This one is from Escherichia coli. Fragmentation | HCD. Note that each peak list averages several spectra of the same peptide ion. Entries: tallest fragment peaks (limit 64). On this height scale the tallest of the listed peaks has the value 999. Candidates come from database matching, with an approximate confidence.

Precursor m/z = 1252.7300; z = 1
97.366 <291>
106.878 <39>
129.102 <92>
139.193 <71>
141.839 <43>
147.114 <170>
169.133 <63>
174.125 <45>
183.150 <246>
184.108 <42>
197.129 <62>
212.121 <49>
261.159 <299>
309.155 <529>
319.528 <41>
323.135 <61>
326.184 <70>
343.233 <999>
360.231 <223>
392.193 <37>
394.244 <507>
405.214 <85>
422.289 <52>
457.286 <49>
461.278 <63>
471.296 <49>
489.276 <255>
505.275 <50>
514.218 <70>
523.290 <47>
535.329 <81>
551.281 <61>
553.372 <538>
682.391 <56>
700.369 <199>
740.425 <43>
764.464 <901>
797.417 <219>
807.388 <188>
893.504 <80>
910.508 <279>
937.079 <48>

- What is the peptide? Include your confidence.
  LFVEPNPIPVK [99%]

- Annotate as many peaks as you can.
  129.102 y1-H2O, 147.114 y1, 169.133 internal PV-CO, 197.129 internal PV, 261.159 b2, 309.155 internal PNP, 343.233 y3, 360.231 b3, 461.278 a4, 489.276 b4, 553.372 y5, 700.369 b6, 764.464 y7, 797.417 b7, 893.504 y8, 910.508 b8

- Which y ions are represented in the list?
  y1, y3, y5, y7 and y8.

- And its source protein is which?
  4-hydroxy-tetrahydrodipicolinate synthase (dapA, P0A6L2), residues 243 to 253.

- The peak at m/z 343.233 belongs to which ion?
  The m/z 343.233 peak is y3, meaning the last 3 residues (PVK), charge 1+.